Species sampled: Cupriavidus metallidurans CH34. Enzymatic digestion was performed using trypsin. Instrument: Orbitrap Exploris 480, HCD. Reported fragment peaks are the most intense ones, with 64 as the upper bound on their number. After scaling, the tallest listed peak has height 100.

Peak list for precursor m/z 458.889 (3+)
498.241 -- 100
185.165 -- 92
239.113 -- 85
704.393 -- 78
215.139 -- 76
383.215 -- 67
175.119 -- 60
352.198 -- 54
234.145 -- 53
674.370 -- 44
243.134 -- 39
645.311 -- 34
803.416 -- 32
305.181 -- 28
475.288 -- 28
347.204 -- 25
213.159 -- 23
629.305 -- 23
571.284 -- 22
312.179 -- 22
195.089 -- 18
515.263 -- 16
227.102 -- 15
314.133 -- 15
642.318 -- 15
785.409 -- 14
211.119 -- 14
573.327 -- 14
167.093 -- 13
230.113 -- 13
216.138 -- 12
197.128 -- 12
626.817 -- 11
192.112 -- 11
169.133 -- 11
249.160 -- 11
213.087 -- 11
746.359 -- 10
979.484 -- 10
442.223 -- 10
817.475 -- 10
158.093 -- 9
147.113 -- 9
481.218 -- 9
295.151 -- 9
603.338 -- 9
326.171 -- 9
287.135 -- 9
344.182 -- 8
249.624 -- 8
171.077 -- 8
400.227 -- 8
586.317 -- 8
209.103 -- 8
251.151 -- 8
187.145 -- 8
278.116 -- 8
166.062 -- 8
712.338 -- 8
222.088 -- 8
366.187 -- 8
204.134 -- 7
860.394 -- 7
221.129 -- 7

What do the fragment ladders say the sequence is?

A neutral mass of 1373.645 Da follows from the precursor at m/z 458.889 with charge 3+.

y series, read from the C-terminus, starting from water plus a proton (19.018):
y1 175.119: +156.101 = R
y2 312.179: +137.060 = H
y3 383.215: +71.036 = A
y4 498.241: +115.026 = D
y5 645.311: +147.070 = F
y6 746.359: +101.048 = T
y7 860.394: +114.035 = N
Intact peptide (MH+) less the final y ion: 514.26 = a gap (residues unknown)

b fragments, read from the N-terminus, starting with one proton (1.007):
b2 239.113: +238.106 = possibly H + T
b3 352.198: +113.085 = L/I
b4 515.263: +163.065 = Y
b5 629.305: +114.042 = N

That gives [238.106]LYNTFDAHR; these steps do not settle the rest. L is written for L/I.

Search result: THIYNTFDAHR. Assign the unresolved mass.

- TH: calculated 238.107, observed 238.106
Total: 1373.648 Da calculated, 1373.645 Da from the precursor.

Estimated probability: 99%
Ions assigned: 158.093: y1-NH3; 175.119: y1; 192.112: y3++; 211.119: a2; 239.113: b2; 249.624: y4++; 295.151: y2-NH3; 312.179: y2; 352.198: b3; 366.187: y3-NH3; 383.215: y3; 481.218: y4-NH3; 498.241: y4; 515.263: b4; 629.305: b5; 645.311: y5; 712.338: b6-H2O; 746.359: y6; 860.394: y7
Likely co-fragmented peptide: VITQGITGK/2 at m/z 458.78, with 147.113: y1; 204.134: y2; 213.159: b2; 305.181: y3; 475.288: y5; 704.393: y7; 817.475: y8